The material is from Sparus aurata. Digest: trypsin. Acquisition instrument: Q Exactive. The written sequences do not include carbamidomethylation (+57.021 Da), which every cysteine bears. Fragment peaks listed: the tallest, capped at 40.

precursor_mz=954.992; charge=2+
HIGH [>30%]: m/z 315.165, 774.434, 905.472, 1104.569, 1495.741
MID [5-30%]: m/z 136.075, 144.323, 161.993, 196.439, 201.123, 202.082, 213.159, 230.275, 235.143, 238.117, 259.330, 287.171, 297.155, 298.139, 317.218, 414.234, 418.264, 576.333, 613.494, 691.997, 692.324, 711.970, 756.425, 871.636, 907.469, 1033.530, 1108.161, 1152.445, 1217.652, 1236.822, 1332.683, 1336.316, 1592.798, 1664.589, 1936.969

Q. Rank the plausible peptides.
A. NSLVYDIAQMPTGTTGIK
Posterior probability: 0.99

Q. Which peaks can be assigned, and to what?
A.
immonium Y	136.075
int. SL	201.123
b2	202.082
int. LV	213.159
a3	287.171
b3-H2O	297.155
b3-NH3	298.139
b3	315.165
y3	317.218
b4	414.234
y4	418.264
y6	576.333
b6	692.324
y8-H2O	756.425
y8	774.434
y9	905.472
y10	1033.530
y11	1104.569
y12	1217.652
y13	1332.683
y14	1495.741

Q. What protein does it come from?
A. Heat shock protein 4b (HSPA4, A0A671WZR4), residues 85 to 102.

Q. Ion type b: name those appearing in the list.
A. b2, b3, b4 and b6.

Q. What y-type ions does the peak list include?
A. y3, y4, y6, y8, y9, y10, y11, y12, y13 and y14.

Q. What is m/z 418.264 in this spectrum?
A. At m/z 418.264: y4, corresponding to the last 4 residues (TGIK), charge 1+.